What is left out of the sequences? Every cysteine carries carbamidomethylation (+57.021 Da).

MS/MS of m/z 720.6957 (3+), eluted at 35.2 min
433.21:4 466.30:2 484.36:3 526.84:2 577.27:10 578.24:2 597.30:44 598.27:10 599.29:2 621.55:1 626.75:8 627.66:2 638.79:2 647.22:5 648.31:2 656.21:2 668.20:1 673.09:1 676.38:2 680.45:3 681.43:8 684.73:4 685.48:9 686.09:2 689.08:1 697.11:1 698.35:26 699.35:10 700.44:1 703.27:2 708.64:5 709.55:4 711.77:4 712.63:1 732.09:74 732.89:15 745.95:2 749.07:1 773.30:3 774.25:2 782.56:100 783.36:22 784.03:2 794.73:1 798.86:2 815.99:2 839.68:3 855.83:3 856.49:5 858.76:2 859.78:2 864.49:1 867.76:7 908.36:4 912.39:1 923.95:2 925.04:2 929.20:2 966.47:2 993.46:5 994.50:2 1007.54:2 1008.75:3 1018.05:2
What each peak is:
y3	433.21
b5-H2O	466.30
b5	484.36
y9++	577.27
b6	597.30
b6 13C	598.27
y10++	626.75
y5	647.22
y5 13C	648.31
b7	698.35
b7 13C	699.35
y12++	732.09
y13++	782.56
b9	908.36
y16++	923.95
b10	1007.54
Likeliest peptide: ALELGLTPIVCCGETLEER
Est. probability: 99%
Close rivals: none found
PTMs: only the fixed ones
Formula: C91H154N24O32S2
Precursor error: +2.3 ppm
Share of listed intensity explained: 66%
Bonds covered: 8 of 18
Observed mass: 2159.065 Da

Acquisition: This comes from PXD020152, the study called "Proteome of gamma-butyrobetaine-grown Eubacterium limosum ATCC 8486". Origin (species): Eubacterium limosum. Cells lysed (RIPA, urea/thiourea), TCA precipitated, reduced, alkylated, trypsin digested; online 2D LC (high-pH C18 in 8 fractions, then low-pH C18) on Orbitrap Fusion, data-dependent MS/MS. The sample: strain: ATCC 8486; genome: CP019962.1; material: cells; treatment: gamma-butyrobetaine as growth substrate; dose: 50 mM; medium: defined anaerobic low salt medium. The enzyme used for digestion was trypsin. Note that the instrument was Orbitrap Fusion. Fragment masses are of low resolution, good to about 0.5 m/z.